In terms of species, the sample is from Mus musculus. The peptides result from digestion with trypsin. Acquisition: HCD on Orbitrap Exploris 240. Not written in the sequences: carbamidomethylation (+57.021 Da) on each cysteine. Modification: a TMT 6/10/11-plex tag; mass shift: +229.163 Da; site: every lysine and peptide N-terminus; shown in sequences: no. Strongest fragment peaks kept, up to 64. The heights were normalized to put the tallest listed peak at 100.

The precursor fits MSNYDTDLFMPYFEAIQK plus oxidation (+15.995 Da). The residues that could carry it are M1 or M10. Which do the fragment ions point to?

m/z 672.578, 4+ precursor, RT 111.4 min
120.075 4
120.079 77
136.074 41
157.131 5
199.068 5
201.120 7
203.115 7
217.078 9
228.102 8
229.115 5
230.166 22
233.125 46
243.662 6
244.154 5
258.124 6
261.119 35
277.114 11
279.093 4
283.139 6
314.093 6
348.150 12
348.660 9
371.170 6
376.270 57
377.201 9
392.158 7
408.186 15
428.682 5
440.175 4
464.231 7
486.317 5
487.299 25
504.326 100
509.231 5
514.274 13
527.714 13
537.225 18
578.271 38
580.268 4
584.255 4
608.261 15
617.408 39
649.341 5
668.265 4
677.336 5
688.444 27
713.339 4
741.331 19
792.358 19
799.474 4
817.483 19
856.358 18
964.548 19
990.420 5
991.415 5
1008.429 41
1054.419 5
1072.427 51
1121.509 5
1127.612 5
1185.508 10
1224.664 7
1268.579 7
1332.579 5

The modified site is M1, giving M[+15.9949]SNYDTDLFMPYFEAIQK. The signal assigned to b3 at 578.271, b4 at 741.331 and b7 at 1072.427 is compatible with M1 and not with M10.

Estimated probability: 0.99
Annotated peaks: imm. F = 120.079, imm. Y = 136.074, int. DT-H2O = 199.068, int. DL-CO = 201.120, int. DT = 217.078, int. DL = 229.115, intact tag = 230.166, int. PY-CO = 233.125, y2-NH3++ = 244.154, int. PY = 261.119, int. FE = 277.114, int. YD = 279.093, int. FEA = 348.150, y1 = 376.270, b1 = 377.201, int. MPY = 392.158, int. PYF = 408.186, int. YFE = 440.175, b2 = 464.231, y2-H2O = 486.317, y2-NH3 = 487.299, y2 = 504.326, b3-CH4SO = 514.274, int. PYFE = 537.225, b3 = 578.271, int. PYFEA = 608.261, y3 = 617.408, b4-CH4SO = 677.336, y4 = 688.444, a4 = 713.339, b4 = 741.331, b5-CH4SO = 792.358, y5-H2O = 799.474, y5 = 817.483, b5 = 856.358, y6 = 964.548, b7-CH4SO = 1008.429, b7-H2O = 1054.419, b7 = 1072.427, b8-CH4SO = 1121.509, y7 = 1127.612, b8 = 1185.508, y8 = 1224.664, b9-CH4SO = 1268.579, b9 = 1332.579